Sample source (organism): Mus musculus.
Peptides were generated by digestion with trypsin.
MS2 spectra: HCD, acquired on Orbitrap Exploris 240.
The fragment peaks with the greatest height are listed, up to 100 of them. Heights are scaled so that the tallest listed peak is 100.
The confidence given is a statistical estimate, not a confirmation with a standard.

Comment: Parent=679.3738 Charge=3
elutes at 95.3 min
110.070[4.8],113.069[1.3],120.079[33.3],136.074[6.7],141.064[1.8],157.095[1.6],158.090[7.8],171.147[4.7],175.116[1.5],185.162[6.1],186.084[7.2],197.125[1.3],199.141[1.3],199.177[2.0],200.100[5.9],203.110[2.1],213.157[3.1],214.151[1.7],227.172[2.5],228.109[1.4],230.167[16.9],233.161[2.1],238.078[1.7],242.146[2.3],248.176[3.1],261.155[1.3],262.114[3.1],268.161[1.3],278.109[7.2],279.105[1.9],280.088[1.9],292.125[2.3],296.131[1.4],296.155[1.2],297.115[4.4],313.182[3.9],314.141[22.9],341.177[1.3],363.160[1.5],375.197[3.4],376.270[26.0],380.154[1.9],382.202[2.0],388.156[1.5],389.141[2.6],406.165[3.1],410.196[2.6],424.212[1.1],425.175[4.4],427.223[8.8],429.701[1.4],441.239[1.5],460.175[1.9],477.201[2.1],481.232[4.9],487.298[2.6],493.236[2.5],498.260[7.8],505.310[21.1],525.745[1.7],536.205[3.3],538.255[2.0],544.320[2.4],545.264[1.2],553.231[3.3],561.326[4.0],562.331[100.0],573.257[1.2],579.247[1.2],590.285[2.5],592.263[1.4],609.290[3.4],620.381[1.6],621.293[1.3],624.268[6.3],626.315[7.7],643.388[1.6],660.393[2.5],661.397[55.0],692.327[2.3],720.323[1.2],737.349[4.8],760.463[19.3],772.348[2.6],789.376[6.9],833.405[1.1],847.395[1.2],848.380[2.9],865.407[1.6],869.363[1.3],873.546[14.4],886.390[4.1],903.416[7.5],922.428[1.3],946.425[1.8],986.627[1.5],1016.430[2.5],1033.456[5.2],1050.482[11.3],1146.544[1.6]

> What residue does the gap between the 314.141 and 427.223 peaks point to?
Difference 113.082, in line with leucine or isoleucine (L/I) (residue mass 113.084).

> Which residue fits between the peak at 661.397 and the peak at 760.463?
The distance between the peaks is 99.066, which fits the residue mass of valine (V), 99.068.

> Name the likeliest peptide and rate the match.
1) NAQLAQYNFILVVGEK(tmt) - 99%

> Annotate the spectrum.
{"y3": 562.33, "y4": 661.40, "immonium F": 120.08, "y1": 376.27, "b3": 314.14, "y2": 505.31, "y5": 760.46, "whole tag": 230.17, "y6": 873.55, "b9": 1050.48, "b4": 427.22, "a2": 158.09, "b5": 498.26, "b6": 626.32, "b8": 903.42, "b2": 186.08, "int YN": 278.11, "b7": 789.38, "immonium Y": 136.07, "int LV-28": 185.16, "int AQ": 200.10, "b9-17": 1033.46, "b5-17": 481.23, "int VV-28": 171.15, "int YNF": 425.18, "b3-17": 297.12, "b8-17": 886.39, "int AQL": 313.18, "b6-17": 609.29, "int NFI": 375.20, "int QYNF": 553.23, "int QYN": 406.17, "int LV": 213.16, "int NF": 262.11, "b4-17": 410.20, "b7-17": 772.35, "y2-18": 487.30, "int IL": 227.17, "y3-18": 544.32, "int QY": 292.13, "int QL": 242.15, "int FI-28": 233.16, "int AQYN": 477.20, "int YNFI": 538.26, "int IL-28": 199.18, "int QL-28": 214.15, "y4-18": 643.39, "int VG": 157.10, "b10-17": 1146.54, "int AQY": 363.16, "y7": 986.63, "int QLAQ": 441.24, "b3-18": 296.13, "int VV": 199.14, "int FI": 261.16}

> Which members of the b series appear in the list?
b2, b3, b4, b5, b6, b7, b8 and b9.